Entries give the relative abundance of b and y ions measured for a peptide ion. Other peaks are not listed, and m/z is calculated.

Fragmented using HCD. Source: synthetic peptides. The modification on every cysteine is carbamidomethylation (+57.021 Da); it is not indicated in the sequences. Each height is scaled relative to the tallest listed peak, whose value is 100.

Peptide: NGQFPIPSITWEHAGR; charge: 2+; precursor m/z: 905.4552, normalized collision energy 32
172.07; 7 [b2],
175.12; 2 [y1],
232.14; 3 [y2],
300.13; 67 [b3],
303.18; 4 [y3],
440.24; 12 [y4],
447.20; 18 [b4],
485.25; 2 [y8(2+)],
528.76; 2 [y9(2+)],
544.25; 4 [b5],
569.28; 5 [y5],
577.29; 26 [y10(2+)],
633.83; 1 [y11(2+)],
657.34; 2 [b6],
682.36; 3 [y12(2+)],
755.36; 7 [y6],
755.89; 4 [y13(2+)],
856.41; 13 [y7],
969.49; 4 [y8],
1056.52; 6 [y9],
1153.57; 100 [y10],
1266.66; 7 [y11],
1363.71; 82 [y12],
1510.78; 12 [y13]

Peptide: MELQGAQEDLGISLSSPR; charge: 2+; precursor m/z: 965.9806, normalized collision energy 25
175.12; 3 [y1],
261.09; 49 [b2],
272.17; 21 [y2],
359.20; 25 [y3],
374.17; 27 [b3],
446.24; 32 [y4],
502.23; 25 [b4],
559.32; 18 [y5],
630.29; 19 [b6],
646.35; 88 [y6],
758.35; 10 [b7],
759.44; 15 [y7],
779.40; 32 [y15(2+)],
816.46; 61 [y8],
835.94; 46 [y16(2+)],
887.39; 7 [b8],
929.54; 30 [y9],
1002.42; 10 [b9],
1044.57; 39 [y10],
1115.50; 12 [b10],
1172.53; 9 [b11],
1173.61; 53 [y11],
1285.61; 17 [b12],
1301.67; 64 [y12],
1372.71; 29 [y13],
1429.73; 100 [y14],
1485.73; 2 [b14],
1557.79; 13 [y15],
1670.87; 2 [y16]

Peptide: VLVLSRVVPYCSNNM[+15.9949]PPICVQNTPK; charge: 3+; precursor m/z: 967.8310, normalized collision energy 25
147.11; 1 [y1],
213.16; 5 [b2],
244.17; 11 [y2],
312.23; 3 [b3],
345.21; 3 [y3],
425.31; 1 [b4],
433.79; 1 [b8(2+)],
459.26; 3 [y4],
482.32; 1 [b9(2+)],
528.78; 4 [y9(2+)],
563.85; 1 [b10(2+)],
577.31; 71 [y10(2+)],
587.31; 6 [y5],
650.82; 7 [y11(2+)],
668.45; 2 [b6],
686.38; 3 [y6],
687.38; 1 [b12(2+)],
707.84; 2 [y12(2+)],
764.87; 1 [y13(2+)],
767.51; 6 [b7],
801.43; 6 [b14(2+)],
808.38; 2 [y14(2+)],
846.41; 11 [y7],
866.58; 100 [b8],
874.94; 22 [b15(2+)],
888.40; 2 [y15(2+)],
923.47; 1 [b16(2+)],
963.63; 1 [b9],
1018.46; 26 [y17(2+)],
1056.55; 11 [y9],
1067.99; 1 [y18(2+)],
1126.70; 6 [b10],
1153.60; 62 [y10],
1239.09; 1 [y21(2+)],
1286.73; 5 [b11],
1295.63; 1 [y22(2+)],
1300.64; 3 [y11],
1345.17; 1 [y23(2+)],
1373.76; 2 [b12],
1414.68; 1 [y12],
1487.80; 3 [b13],
1601.85; 3 [b14],
1615.76; 1 [y14],
1748.88; 7 [b15]

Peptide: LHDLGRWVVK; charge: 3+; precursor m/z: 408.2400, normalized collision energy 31
147.11; 100 [y1],
173.13; 15 [y3(2+)],
246.18; 19 [y2],
251.15; 66 [b2],
366.18; 20 [b3],
429.27; 31 [y7(2+)],
439.74; 31 [b7(2+)],
486.78; 77 [y8(2+)],
489.27; 27 [b8(2+)],
555.31; 89 [y9(2+)],
744.45; 15 [y6],
857.54; 12 [y7],
972.56; 13 [y8]

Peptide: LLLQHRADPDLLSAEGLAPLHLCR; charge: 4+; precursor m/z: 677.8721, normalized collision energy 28
175.12; 3 [y1],
227.18; 32 [b2],
293.15; 12 [y4(2+)],
335.15; 5 [y2],
340.26; 6 [b3],
349.69; 2 [y5(2+)],
381.24; 3 [b6(2+)],
398.22; 77 [y6(2+)],
416.76; 3 [b7(2+)],
433.74; 34 [y7(2+)],
448.23; 12 [y3],
468.32; 2 [b4],
474.27; 100 [b8(2+)],
490.28; 4 [y8(2+)],
515.29; 1 [b14(3+)],
518.79; 19 [y9(2+)],
522.80; 2 [b9(2+)],
558.31; 6 [b15(3+)],
577.31; 9 [b16(3+)],
580.31; 34 [b10(2+)],
583.31; 14 [y10(2+)],
585.29; 20 [y4],
587.98; 8 [y16(3+)],
605.38; 2 [b5],
615.01; 4 [b17(3+)],
618.83; 12 [y11(2+)],
636.86; 32 [b11(2+)],
638.69; 3 [b18(3+)],
662.35; 39 [y12(2+)],
693.40; 35 [b12(2+)],
698.38; 7 [y5],
702.04; 5 [y19(3+)],
718.89; 15 [y13(2+)],
736.91; 13 [b13(2+)],
747.72; 12 [y20(3+)],
754.42; 3 [b21(3+)],
772.43; 12 [b14(2+)],
775.43; 8 [y14(2+)],
790.41; 15 [y21(3+)],
795.43; 98 [y6],
828.10; 26 [y22(3+)],
832.94; 2 [y15(2+)],
836.95; 13 [b15(2+)],
865.47; 70 [b16(2+)],
865.80; 3 [y23(3+)],
866.47; 53 [y7],
881.47; 37 [y16(2+)],
922.01; 18 [b17(2+)],
947.54; 12 [b8],
957.53; 20 [b18(2+)],
979.55; 2 [y8],
1036.57; 7 [y9],
1159.62; 3 [b10],
1165.61; 4 [y10],
1236.65; 2 [y11],
1272.71; 2 [b11],
1323.68; 2 [y12]

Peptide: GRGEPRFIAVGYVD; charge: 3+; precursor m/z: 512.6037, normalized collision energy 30
134.04; 14 [y1],
214.13; 1 [b2],
233.11; 11 [y2],
327.18; 1 [b6(2+)],
400.19; 5 [b4],
457.25; 1 [b8(2+)],
492.77; 5 [b9(2+)],
542.31; 5 [b10(2+)],
570.82; 53 [b11(2+)],
652.35; 100 [b12(2+)],
653.35; 29 [b6],
701.88; 16 [b13(2+)],
1140.63; 1 [b11]

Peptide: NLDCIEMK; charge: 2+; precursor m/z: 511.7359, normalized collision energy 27
147.11; 18 [y1],
228.13; 22 [b2],
278.15; 14 [y2],
340.66; 1 [y5(2+)],
343.16; 3 [b3],
407.20; 9 [y3],
454.71; 8 [y7(2+)],
520.28; 7 [y4],
680.31; 24 [y5],
795.34; 100 [y6],
908.42; 6 [y7]

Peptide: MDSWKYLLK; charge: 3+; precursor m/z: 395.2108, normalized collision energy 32
147.11; 100 [y1],
247.07; 12 [b2],
260.20; 70 [y2],
334.11; 7 [b3],
373.28; 31 [y3],
425.76; 10 [y6(2+)],
469.28; 18 [y7(2+)],
526.79; 17 [y8(2+)],
536.34; 57 [y4],
664.44; 49 [y5],
811.34; 5 [b6],
850.52; 16 [y6]